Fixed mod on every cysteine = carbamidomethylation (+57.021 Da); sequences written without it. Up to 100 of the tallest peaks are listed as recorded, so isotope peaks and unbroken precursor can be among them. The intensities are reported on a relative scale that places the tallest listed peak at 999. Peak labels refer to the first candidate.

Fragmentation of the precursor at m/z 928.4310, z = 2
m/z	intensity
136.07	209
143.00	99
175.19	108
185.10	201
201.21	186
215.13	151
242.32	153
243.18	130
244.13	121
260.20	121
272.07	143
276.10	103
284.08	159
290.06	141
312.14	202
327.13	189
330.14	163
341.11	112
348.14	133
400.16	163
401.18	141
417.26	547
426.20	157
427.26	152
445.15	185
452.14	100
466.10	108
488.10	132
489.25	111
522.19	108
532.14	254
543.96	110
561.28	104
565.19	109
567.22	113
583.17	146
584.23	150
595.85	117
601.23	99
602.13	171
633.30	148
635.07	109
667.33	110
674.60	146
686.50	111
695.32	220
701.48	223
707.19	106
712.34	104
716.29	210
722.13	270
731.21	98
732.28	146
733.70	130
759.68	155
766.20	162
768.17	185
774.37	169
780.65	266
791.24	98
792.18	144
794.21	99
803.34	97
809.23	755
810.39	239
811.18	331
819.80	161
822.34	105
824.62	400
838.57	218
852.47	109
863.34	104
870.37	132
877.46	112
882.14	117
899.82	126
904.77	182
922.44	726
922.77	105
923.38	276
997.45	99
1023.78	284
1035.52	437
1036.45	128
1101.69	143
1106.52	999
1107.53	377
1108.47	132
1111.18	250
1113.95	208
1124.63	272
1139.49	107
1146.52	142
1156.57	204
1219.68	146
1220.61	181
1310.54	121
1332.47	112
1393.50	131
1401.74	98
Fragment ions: 136.07: immonium Y; 175.19: y(1); 330.14: b(3)-H2O; 348.14: b(3); 400.16: y(3)-NH3; 417.26: y(3); 445.15: b(4)-H2O; 522.19: a(5); 532.14: b(5)-H2O or y(4); 695.32: y(5); 732.28: b(7)-H2O; 803.34: b(8)-H2O; 809.23: y(6); 810.39: y(6) iso1; 922.44: y(7); 1035.52: y(8); 1036.45: y(8) iso1; 1106.52: y(9); 1107.53: y(9) iso1; 1219.68: y(10)
Likeliest peptide: EMSDSSIAILNYDNQR
Conf.: 99%
Explained intensity: 33%
Backbone bonds with an ion: 9 of 15
Source protein: UDP-N-acetylmuramoyl-tripeptide--D-alanyl-D-alanine ligase (murF, Q118X3)
Measured neutral mass: 1854.847 Da

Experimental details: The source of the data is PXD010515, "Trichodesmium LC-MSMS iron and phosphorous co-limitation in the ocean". Sample organism: Trichodesmium erythraeum IMS101. The sample: strain: IMS101. Protease for the digest: trypsin. Mass spectrometer used: Orbitrap Fusion. Fragment m/z values are accurate only to about 0.5.